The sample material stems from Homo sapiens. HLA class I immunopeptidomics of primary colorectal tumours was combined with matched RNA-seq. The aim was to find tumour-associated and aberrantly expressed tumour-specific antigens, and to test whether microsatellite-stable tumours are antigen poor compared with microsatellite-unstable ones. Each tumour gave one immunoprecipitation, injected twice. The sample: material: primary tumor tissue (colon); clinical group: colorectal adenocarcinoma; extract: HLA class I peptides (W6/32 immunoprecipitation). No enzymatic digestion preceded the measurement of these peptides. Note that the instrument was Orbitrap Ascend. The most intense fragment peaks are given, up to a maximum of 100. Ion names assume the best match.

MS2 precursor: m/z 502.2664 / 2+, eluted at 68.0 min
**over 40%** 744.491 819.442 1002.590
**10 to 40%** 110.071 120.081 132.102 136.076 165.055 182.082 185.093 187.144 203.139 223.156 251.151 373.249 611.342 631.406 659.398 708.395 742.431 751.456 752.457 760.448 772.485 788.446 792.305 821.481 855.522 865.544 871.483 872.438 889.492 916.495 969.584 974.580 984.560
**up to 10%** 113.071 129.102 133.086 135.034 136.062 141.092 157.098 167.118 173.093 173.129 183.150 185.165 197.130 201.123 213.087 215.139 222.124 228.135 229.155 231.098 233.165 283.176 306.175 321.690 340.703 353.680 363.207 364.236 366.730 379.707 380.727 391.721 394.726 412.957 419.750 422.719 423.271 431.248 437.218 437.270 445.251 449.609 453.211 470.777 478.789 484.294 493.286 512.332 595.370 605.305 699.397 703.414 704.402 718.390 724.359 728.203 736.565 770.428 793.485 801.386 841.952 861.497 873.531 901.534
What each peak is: y1 132.102 | a2 157.098 | b2 185.093 | y2 203.139 | y5 605.305 | y6 718.390 | b7 801.386 | y7 819.442 | b8 872.438 | y8 916.495
Interpretation: SPTIRDMAI
Est. probability: 0.90
Mods: none
Elemental formula: C42H74N12O14S
Calculated mass: 1002.5168 Da
Precursor mass error: +1.4 ppm
Intensity explained: 12%
Taxon: Homo sapiens
Neutral mass: 1002.518 Da